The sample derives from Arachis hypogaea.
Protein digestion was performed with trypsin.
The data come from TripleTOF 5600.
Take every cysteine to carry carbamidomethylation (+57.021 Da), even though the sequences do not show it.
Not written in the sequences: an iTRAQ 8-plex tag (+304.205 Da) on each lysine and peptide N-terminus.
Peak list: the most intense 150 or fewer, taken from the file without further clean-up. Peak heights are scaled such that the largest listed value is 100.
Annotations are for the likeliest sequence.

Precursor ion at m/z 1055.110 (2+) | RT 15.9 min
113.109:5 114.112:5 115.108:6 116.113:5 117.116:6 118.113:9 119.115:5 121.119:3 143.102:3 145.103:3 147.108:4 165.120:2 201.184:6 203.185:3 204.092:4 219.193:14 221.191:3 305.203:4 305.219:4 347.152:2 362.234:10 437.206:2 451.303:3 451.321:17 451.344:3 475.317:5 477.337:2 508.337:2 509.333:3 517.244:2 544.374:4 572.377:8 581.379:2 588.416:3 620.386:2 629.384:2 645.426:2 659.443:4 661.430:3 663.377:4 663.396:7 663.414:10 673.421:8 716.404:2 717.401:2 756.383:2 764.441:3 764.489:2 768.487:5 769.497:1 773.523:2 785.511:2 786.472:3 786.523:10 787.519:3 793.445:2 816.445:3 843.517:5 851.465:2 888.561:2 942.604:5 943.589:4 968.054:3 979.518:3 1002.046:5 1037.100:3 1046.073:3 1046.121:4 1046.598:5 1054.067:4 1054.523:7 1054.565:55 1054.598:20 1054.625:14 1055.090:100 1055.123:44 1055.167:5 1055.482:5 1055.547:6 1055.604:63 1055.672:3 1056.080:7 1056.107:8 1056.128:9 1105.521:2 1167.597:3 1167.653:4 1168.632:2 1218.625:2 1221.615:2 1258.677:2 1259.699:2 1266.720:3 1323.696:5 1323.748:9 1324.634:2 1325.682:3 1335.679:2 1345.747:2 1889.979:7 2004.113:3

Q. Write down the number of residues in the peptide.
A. Its length is 16 residues.

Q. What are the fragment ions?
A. 451.32 = y1, 663.40 = y3, 764.44 = y4, 851.47 = y5, 979.52 = y7, 1167.60 = y9, 1323.70 = y11, 362.23 = b1, 572.38 = b3, 673.42 = b4, 843.52 = b6, 942.60 = b7, 1345.75 = b12, 768.49 = b5-H2O, 544.37 = a3, 1046.07 = prec-H2O++, 1046.60 = prec-NH3++, 113.11 = reporter, 114.11 = reporter, 115.11 = reporter, 116.11 = reporter, 117.12 = reporter, 118.11 = reporter, 119.12 = reporter, 121.12 = reporter, 769.50 = b5-H2O M+1

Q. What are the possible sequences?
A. GPITIGVTSGASTPDK
Confidence: 99%